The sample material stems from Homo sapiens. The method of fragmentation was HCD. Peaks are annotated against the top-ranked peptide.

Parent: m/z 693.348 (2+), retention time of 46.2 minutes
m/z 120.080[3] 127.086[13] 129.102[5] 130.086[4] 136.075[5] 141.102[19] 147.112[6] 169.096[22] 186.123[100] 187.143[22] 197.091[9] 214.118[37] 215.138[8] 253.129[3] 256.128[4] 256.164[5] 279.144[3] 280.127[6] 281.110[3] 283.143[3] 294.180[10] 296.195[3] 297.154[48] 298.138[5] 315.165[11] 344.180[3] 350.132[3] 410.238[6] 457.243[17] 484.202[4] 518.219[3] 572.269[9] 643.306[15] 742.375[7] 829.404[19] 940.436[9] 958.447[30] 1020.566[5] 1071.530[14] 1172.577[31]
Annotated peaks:
mz,ion
147.112,y1 +K
294.180,y2 +F
457.243,y3 +Y
572.269,y4 +D
643.306,y5 +A
742.375,y6 +V
829.404,y7 +S
958.447,y8 +E
1071.530,y9 +I
1172.577,y10 +T
214.118,b2 +NV
315.165,b3 +T
129.102,y1-H2O
130.086,y1-NH3
940.436,y8-H2O
197.091,b2-NH3
297.154,b3-H2O
298.138,b3-NH3
410.238,b4-H2O
186.123,a2
187.143,int(TI-CO)
215.138,int(TI)
344.180,int(TIE)
350.132,int(ADY)
120.080,imm F
136.075,imm Y
Top hit: NVTIESVADYFK, 0.99
Modified residues: none
Formula: C63H96N14O21
Theoretical neutral mass: 1384.6874 Da
Intensity explained: 82%
Backbone bonds with an ion: 10 of 11
Protein match: RNA-binding protein FUS (FUS, P35637)
Position in protein: 295-306
Residues the ladder does not order: N1-V2